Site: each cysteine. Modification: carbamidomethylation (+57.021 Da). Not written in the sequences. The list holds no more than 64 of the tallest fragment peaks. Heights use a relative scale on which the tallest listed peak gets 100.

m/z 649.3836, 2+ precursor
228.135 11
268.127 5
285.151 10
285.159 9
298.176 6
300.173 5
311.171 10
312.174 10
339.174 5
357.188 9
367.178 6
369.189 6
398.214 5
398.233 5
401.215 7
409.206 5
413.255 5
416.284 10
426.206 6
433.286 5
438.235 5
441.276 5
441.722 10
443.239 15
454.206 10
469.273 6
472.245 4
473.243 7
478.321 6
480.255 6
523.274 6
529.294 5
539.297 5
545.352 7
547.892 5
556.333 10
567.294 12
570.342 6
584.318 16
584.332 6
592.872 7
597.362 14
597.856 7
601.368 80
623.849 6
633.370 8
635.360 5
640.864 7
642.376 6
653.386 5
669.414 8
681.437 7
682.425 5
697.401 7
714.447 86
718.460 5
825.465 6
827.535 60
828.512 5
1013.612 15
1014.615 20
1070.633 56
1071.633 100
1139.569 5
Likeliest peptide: NIGWLLGQGIVK (secure)
Modifications: none | Elemental formula: C61H100N16O15 | Theoretical neutral mass: 1296.7554 Da | Error: -2.1 ppm | Matched intensity: 49% | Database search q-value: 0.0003 | Taxon: Flavobacterium johnsoniae | Order not shown by the fragments: N1-I2, G7-Q8, G9-K12
Interpreted peaks: {"714.447": "y7", "601.368": "y6", "827.535": "y8", "1070.633": "y10", "584.318": "b5", "1013.612": "y9", "567.294": "b5-NH3", "228.135": "b2", "454.206": "b4-NH3", "416.284": "y4", "285.159": "b3", "697.401": "b6", "640.864": "p-NH3++", "584.332": "y6-NH3", "413.255": "int. WLL", "268.127": "b3-NH3", "300.173": "int. WL"}

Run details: The sample under study is from Flavobacterium johnsoniae. Sample conditions: medium: CYE medium. The digestion used trypsin. Analysis was carried out on timsTOF Pro.